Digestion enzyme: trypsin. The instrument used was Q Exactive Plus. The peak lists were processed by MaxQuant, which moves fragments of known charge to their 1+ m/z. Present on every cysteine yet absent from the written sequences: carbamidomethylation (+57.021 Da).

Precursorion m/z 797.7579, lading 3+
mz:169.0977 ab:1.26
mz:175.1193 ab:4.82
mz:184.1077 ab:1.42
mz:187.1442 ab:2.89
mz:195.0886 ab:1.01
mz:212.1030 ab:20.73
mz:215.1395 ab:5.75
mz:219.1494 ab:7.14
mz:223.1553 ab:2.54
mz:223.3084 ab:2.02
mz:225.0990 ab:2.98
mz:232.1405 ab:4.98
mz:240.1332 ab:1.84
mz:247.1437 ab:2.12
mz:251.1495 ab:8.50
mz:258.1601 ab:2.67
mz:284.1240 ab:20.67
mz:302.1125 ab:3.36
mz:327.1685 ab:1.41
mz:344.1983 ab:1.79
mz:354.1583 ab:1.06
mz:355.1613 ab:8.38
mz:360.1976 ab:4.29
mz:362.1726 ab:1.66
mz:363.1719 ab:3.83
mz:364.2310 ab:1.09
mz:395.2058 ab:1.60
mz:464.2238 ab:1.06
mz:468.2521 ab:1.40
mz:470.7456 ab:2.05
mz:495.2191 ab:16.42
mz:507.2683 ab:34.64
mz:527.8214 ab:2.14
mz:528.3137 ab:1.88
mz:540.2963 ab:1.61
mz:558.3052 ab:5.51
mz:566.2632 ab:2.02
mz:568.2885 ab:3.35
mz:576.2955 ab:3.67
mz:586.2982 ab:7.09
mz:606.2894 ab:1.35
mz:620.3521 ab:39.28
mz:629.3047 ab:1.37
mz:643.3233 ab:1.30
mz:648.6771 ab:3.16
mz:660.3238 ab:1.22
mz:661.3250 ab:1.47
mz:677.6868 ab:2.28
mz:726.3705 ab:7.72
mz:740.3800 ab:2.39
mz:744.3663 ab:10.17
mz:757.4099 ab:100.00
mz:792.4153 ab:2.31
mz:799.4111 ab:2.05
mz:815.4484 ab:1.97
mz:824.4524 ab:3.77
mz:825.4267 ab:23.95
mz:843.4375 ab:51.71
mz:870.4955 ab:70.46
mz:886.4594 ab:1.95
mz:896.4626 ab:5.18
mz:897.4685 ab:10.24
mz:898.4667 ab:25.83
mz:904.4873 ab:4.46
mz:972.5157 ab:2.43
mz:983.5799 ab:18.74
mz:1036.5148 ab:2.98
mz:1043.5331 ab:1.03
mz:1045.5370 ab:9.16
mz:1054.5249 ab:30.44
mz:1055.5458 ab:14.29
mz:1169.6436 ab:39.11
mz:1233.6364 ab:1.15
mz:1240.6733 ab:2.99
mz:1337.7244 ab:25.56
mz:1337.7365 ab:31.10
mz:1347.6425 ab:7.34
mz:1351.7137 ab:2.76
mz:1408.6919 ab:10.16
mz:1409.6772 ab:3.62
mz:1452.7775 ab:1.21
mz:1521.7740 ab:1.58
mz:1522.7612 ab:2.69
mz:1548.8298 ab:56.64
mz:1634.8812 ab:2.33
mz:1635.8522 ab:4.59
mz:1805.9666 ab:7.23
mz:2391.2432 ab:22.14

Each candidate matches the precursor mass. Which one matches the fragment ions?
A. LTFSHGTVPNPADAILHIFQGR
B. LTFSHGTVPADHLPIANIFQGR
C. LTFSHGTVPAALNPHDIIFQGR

Selected: A, LTFSHGTVPNPADAILHIFQGR. Number of matched b and y ions: 25 for A, 15 for B and 15 for C.

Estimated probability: 99%
Ions assigned: 169.0977 (int PA); 175.1193 (y1); 184.1077 (int PN-CO); 187.1442 (a2); 195.0886 (int HG); 212.1030 (int PN); 215.1395 (b2); 223.1553 (int LH-CO); 225.0990 (int SH); 232.1405 (y2); 251.1495 (int LH); 284.1240 (int PAD); 344.1983 (b3-H2O); 355.1613 (int PADA); 360.1976 (y3); 395.2058 (int HGTV); 470.7456 (b9 2+); 495.2191 (int PNPAD); 507.2683 (y4); 558.3052 (a5); 568.2885 (b5-H2O); 576.2955 (b11 2+); 586.2982 (b5); 620.3521 (y5); 643.3233 (b6); 660.3238 (b13-H2O 2+); 740.3800 (y6-NH3); 744.3663 (b7); 757.4099 (y6); 815.4484 (y15-H2O 2+); 824.4524 (y15 2+); 825.4267 (b8-H2O); 843.4375 (b8); 870.4955 (y7); 886.4594 (b17 2+); 983.5799 (y8); 1036.5148 (b10-H2O); 1054.5249 (b10); 1169.6436 (y10); 1240.6733 (y11); 1337.7365 (y12); 1408.6919 (b14); 1521.7740 (b15); 1548.8298 (y14); 1805.9666 (y17)